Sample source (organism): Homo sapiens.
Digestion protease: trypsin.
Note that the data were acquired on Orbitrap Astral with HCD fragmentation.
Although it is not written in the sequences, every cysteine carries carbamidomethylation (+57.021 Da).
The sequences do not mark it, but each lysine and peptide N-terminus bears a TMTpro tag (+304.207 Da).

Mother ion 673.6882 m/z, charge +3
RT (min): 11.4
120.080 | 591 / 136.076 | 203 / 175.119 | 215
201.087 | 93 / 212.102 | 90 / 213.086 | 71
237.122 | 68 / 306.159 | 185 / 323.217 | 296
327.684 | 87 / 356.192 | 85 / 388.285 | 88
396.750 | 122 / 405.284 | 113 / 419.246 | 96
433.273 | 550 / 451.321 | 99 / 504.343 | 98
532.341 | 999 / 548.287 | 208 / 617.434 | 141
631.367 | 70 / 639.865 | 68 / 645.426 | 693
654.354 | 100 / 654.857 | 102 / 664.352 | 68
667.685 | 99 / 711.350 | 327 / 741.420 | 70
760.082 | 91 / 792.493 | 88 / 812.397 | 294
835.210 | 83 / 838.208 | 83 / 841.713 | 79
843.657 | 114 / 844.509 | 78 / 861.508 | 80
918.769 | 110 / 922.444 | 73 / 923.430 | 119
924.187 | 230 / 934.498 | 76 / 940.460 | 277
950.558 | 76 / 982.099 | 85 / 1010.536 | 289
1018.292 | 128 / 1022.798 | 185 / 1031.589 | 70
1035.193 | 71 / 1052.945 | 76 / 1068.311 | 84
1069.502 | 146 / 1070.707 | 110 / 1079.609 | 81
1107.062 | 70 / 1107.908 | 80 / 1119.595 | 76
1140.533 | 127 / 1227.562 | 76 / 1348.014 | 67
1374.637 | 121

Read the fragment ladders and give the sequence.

The precursor m/z of 673.6882 at charge 3+ translates to a neutral mass of 2018.043 Da.

Stepping through the y ions from the C-terminus, beginning from water plus a proton (19.018):
y1 175.119: +156.101 = R
y2 306.159: +131.040 = M
y3 419.246: +113.087 = L/I
y4 548.287: +129.041 = E
y5 711.350: +163.063 = Y
y6 812.397: +101.047 = T
y7 940.460: +128.063 = Q
y8 1069.502: +129.042 = E
y9 1140.533: +71.031 = A
y10 1227.562: +87.029 = S
y11 1374.637: +147.075 = F
Step from the final y ion to the whole peptide (MH+): 644.41 = a stretch that the mass alone does not identify

The b-ion series, read from the N-terminus, with a start of 1.007 (one proton):
b1 433.273: +432.266 = Q with the terminal +304.21
b2 532.341: +99.068 = V
b3 645.426: +113.085 = L/I
b4 792.493: +147.067 = F
b6 950.558: +158.065 = a gap that may be A + S, or G + T (this step gives no order)
b7 1079.609: +129.051 = E

Matched to QVIFSAEQTYELMR, 2018.047 Da calc. These steps cannot tell L from I.

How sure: 0.99
Annotation: {"immonium F": 120.080, "immonium Y": 136.076, "y1+": 175.119, "AE internal": 201.087, "y2+": 306.159, "y3+": 419.246, "b1+": 433.273, "a2+": 504.343, "b2+": 532.341, "y4+": 548.287, "a3+": 617.434, "b3+": 645.426, "p-H2O+++": 667.685, "y5+": 711.350, "b4+": 792.493, "y6+": 812.397, "b5-H2O+": 861.508, "y7-H2O+": 922.444, "y7-NH3+": 923.430, "y7+": 940.460, "b6+": 950.558, "y8+": 1069.502, "b7+": 1079.609, "y9+": 1140.533, "y10+": 1227.562, "y11+": 1374.637}